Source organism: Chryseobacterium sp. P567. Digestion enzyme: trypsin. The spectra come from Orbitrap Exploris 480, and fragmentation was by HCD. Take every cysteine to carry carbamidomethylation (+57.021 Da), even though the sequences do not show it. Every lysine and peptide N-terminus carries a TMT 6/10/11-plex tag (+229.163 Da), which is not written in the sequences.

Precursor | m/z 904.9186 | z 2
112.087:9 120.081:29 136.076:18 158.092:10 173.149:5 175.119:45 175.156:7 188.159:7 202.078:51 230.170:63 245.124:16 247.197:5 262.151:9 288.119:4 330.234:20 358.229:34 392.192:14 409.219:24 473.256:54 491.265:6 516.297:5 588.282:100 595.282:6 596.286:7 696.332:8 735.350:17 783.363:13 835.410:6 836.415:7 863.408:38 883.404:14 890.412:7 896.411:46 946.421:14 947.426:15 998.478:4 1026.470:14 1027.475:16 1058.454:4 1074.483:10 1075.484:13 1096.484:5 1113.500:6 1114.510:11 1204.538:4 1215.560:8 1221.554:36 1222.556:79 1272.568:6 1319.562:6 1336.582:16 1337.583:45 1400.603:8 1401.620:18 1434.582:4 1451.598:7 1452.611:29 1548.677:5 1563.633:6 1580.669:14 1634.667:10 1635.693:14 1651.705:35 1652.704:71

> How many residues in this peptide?
13 amino acid residues.

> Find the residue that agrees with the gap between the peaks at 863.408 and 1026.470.
Difference 163.062, in line with tyrosine (Y) (residue mass 163.063).

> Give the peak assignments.
m/z 112.09: imm. R-NH3
m/z 120.08: imm. F
m/z 136.08: imm. Y
m/z 158.09: y(1)-NH3
m/z 175.12: y(1)
m/z 230.17: intact tag
m/z 245.12: y(2)-NH3
m/z 262.15: y(2)
m/z 288.12: internal TGE
m/z 330.23: a(1)
m/z 358.23: b(1)
m/z 409.22: y(3)
m/z 473.26: b(2)
m/z 588.28: b(3)
m/z 595.28: y(5)
m/z 696.33: y(6)
m/z 735.35: b(4)
m/z 783.36: y(7)
m/z 835.41: a(5)
m/z 863.41: b(5)
m/z 896.41: prec-NH3++
m/z 946.42: y(8)
m/z 947.43: y(8) 13C
m/z 998.48: a(6)
m/z 1026.47: b(6)
m/z 1027.48: b(6) 13C
m/z 1074.48: y(9)
m/z 1075.48: y(9) 13C
m/z 1096.48: b(7)-NH3
m/z 1113.50: b(7)
m/z 1221.55: y(10)
m/z 1319.56: y(11)-NH3
m/z 1336.58: y(11)
m/z 1400.60: b(10)
m/z 1434.58: y(12)-NH3
m/z 1451.60: y(12)

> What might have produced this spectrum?
QDDFQYSTGEFSR - very strong, 99%

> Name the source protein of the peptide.
Fructose-1,6-bisphosphatase class 1 (fbp, A0A1Z3W3B3, Chryseobacterium indologenes), residues 17 to 29 (not unique: other genes encoding it, 1).

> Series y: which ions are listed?
y1, y2, y3, y5, y6, y7, y8, y9, y10, y11 and y12.